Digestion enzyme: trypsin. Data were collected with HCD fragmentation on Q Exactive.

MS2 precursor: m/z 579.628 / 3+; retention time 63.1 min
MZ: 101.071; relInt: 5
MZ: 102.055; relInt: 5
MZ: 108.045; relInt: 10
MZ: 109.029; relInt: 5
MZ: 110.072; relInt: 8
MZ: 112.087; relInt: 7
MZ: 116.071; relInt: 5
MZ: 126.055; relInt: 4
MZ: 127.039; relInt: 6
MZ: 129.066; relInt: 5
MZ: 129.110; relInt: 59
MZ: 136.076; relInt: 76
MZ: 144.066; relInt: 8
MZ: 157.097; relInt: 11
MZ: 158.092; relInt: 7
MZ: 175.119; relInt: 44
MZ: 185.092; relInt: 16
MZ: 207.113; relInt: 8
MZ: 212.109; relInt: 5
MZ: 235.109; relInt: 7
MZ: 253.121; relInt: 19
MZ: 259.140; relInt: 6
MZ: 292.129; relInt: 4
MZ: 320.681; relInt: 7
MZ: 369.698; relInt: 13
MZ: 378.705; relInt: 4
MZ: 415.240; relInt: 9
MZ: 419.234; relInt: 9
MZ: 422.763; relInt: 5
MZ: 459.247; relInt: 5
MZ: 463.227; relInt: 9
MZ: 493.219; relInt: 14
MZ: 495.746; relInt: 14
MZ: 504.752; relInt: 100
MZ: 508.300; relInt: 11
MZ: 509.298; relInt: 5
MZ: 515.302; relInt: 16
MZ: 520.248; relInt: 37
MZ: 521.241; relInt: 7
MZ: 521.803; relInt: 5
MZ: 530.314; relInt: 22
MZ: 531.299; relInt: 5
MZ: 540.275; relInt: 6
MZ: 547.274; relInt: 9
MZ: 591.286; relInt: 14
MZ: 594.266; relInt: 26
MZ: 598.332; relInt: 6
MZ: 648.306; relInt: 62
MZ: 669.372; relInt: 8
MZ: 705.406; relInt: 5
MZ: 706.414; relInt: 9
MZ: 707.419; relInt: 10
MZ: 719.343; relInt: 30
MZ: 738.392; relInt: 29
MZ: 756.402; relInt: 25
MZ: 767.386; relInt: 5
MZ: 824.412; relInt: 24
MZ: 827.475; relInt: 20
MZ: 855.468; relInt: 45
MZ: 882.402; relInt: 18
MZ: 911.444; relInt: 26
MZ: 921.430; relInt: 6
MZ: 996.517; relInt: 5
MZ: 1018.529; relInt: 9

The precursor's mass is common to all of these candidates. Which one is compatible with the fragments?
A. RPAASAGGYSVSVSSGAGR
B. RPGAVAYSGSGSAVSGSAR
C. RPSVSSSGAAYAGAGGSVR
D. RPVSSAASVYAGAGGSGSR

D - RPVSSAASVYAGAGGSGSR.

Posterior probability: 99%
Matched peaks: y(1) 175.119; y(5) 463.227; y(6) 520.248; y(7) 591.286; y(8) 648.306; y(9) 719.343; y(10) 882.402; b(6) 598.332; b(7) 669.372; b(8) 756.402; b(8) 2+ 378.705; b(9) 855.468; b(10) 1018.529; y(1)-NH3 158.092; b(8)-H2O 738.392; b(8)-H2O 2+ 369.698; b(9)-H2O 2+ 419.234; a(9) 827.475; internal AG-CO 101.071; internal AG 129.066; internal YA-CO 207.113; internal YA 235.109; internal YAG 292.129; imm. R-NH3 112.087; imm. Y 136.076